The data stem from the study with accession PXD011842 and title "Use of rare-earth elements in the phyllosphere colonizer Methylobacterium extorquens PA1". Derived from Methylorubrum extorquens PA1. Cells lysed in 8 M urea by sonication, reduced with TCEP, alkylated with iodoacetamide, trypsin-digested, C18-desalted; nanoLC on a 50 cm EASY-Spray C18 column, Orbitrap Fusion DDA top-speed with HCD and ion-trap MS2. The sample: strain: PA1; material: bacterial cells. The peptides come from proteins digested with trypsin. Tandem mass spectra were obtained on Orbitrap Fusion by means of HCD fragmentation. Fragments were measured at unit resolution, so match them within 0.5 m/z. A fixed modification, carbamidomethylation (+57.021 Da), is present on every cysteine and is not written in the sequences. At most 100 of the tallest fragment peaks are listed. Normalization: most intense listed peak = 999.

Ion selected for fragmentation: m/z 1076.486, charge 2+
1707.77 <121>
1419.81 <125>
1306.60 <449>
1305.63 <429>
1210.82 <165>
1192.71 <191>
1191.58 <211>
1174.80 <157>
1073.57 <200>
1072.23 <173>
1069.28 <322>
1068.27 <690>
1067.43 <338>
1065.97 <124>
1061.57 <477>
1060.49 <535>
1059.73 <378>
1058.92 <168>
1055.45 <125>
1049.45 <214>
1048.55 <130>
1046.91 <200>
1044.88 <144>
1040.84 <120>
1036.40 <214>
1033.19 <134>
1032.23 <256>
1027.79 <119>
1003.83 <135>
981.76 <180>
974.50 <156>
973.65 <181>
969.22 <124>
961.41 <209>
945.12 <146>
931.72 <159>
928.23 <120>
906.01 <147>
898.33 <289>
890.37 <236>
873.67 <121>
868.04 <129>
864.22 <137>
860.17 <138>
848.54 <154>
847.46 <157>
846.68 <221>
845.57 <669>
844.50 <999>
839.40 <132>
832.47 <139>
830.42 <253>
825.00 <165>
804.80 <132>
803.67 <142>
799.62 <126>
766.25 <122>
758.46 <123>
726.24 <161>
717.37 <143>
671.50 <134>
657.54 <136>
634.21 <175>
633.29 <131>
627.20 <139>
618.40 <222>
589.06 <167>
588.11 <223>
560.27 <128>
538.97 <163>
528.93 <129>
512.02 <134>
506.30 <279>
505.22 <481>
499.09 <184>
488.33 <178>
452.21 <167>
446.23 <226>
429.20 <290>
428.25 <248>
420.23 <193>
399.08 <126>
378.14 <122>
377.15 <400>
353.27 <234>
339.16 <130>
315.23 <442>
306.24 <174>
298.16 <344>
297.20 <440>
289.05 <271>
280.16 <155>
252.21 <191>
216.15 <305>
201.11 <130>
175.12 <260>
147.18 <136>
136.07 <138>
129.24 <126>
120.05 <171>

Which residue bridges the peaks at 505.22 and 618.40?
Measured gap 113.18 versus residue mass 113.08: a match to leucine or isoleucine (L/I).

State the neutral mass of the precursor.
2150.957 Da; that is (m/z − 1.00728) times 2.

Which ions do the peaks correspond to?
175.12 (y1 +R) | 306.24 (y2 +M) | 377.15 (y3 +A) | 505.22 (y4 +Q) | 618.40 (y5 +I) | 844.50 (y7 +PE) | 1060.49 (y9 +SE) | 1191.58 (y10 +M) | 1305.63 (y11 +N) | 969.22 (y16++) | 216.15 (b2 +QS) | 315.23 (b3 +V) | 446.23 (b4 +M) | 961.41 (b8) | 297.20 (b3-H2O) | 428.25 (b4-H2O) | 429.20 (b4-NH3) | 717.37 (b6-NH3) | 830.42 (b7-NH3) | 1067.43 (precursor-H2O++) | 378.14 (y3 iso1) | 845.57 (y7 iso1) | 1192.71 (y10 iso1)

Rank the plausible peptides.
QSVMCQLNMSEPEIQAMR
Confidence in the match: 99%

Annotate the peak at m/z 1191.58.
Peak at m/z 1191.58, assigned y10: the last 10 residues (MSEPEIQAMR), charge 1+.

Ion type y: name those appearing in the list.
y1, y2, y3, y4, y5, y7, y9, y10, y11 and y16.

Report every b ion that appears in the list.
b2, b3, b4 and b8.